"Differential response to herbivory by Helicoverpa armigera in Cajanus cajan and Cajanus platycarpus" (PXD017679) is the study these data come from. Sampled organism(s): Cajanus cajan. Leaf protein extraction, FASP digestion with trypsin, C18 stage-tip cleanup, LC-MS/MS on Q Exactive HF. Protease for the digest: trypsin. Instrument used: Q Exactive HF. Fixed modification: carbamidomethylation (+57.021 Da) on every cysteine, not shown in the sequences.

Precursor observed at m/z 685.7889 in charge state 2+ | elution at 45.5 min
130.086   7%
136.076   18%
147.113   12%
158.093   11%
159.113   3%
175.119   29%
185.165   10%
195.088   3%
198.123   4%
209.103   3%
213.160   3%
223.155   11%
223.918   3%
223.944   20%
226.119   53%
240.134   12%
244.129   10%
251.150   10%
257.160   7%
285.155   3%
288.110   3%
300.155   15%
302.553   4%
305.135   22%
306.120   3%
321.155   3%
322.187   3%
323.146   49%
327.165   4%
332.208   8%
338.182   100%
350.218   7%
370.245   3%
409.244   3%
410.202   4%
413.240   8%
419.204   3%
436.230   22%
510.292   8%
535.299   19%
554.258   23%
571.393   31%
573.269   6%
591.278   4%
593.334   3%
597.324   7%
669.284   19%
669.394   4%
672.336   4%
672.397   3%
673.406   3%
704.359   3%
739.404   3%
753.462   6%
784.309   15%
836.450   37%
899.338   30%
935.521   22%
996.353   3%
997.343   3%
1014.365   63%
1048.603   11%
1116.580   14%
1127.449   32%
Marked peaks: 175.119 y1 +R, 338.182 y2 +Y, 554.258 y4 +TD, 669.284 y5 +D, 784.309 y6 +D, 899.338 y7 +D, 1014.365 y8 +D, 1127.449 y9 +L, 244.129 b3 +GSV, 158.093 y1-NH3, 321.155 y2-NH3, 996.353 y8-H2O, 997.343 y8-NH3, 226.119 b3-H2O, 185.165 internal VL-CO, 213.160 internal VL, 136.076 imm. Y
Best candidate: GSVLDDDDTDYR
Confidence: 99%
PTMs: none; Formula: C55H83N15O26; Mass error: -0.1 ppm; Share of listed intensity explained: 49%; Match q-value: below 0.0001